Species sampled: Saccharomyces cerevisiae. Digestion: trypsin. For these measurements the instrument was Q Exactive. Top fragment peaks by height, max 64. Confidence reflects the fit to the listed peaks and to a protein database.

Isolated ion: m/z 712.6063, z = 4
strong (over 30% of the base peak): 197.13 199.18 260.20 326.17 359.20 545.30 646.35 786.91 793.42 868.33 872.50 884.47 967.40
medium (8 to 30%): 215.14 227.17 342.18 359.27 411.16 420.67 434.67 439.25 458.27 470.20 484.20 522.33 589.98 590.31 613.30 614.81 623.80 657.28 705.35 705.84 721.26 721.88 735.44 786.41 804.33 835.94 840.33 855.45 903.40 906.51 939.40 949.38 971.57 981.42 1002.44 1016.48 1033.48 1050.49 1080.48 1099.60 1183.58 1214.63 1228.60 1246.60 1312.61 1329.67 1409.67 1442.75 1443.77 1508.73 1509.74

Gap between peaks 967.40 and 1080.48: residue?
The observed gap, 113.08, agrees with the residue mass of leucine or isoleucine (L/I), 113.08.

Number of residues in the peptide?
Length: 24 residues.

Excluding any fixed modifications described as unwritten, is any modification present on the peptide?
Yes. Modification list: oxidation on M2.

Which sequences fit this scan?
- YM[Oxidation]HSADFVLPVEIDDQVHNVYVIK [99%]

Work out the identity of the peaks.
y2 = 260.20, int PVE = 326.17, y3 = 359.27, int HSAD = 411.16, b7 2+ = 434.67, int LPVE = 439.25, b8 2+ = 484.20, y4 = 522.33, y15 3+ = 589.98, y15 3+ isotope = 590.31, b6 = 721.26, y12 2+ = 721.88, y6 = 735.44, y13 2+ = 786.41, y13 2+ isotope = 786.91, b7-CH4SO = 804.33, y14 2+ = 835.94, a7 = 840.33, b7 = 868.33, y7 = 872.50, y15 2+ = 884.47, b8-CH4SO = 903.40, a8 = 939.40, b8-H2O = 949.38, b8 = 967.40, y8 = 971.57, b9-CH4SO = 1016.48, b9 = 1080.48, y11 = 1329.67, y12 = 1442.75